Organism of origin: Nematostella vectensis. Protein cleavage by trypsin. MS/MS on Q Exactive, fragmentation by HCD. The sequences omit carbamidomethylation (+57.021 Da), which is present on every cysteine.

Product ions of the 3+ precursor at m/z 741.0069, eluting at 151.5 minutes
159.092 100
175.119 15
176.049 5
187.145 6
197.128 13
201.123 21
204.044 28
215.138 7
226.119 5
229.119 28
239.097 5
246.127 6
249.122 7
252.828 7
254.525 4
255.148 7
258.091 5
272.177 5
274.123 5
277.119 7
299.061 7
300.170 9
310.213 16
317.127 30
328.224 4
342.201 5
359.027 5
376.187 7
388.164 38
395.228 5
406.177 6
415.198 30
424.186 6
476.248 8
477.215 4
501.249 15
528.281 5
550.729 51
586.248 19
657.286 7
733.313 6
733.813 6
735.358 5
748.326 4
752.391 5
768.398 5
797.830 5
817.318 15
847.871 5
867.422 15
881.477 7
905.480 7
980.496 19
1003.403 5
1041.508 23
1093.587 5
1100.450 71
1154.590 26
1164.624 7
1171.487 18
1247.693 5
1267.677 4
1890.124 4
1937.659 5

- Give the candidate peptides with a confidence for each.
  DLWLVEFFAPWCGHCQR
Est. probability: 99%
Lower-ranked matches: none

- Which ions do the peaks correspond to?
  y1 = 175.12 | y5 = 657.29 | y6 = 817.32 | y7 = 1003.40 | y8 = 1100.45 | y8(2+) = 550.73 | y9 = 1171.49 | y9(2+) = 586.25 | y11(2+) = 733.31 | y12(2+) = 797.83 | b2 = 229.12 | b3 = 415.20 | b4 = 528.28 | a2 = 201.12 | internal EF-CO = 249.12 | internal LW-CO = 272.18 | internal EF = 277.12 | internal LW = 300.17 | internal LVE = 342.20 | internal VEF = 376.19 | internal EFF-H2O = 406.18 | internal EFF = 424.19 | imm. W = 159.09 | y11(2+) 13C = 733.81

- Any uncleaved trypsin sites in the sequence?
  Missed sites: 0.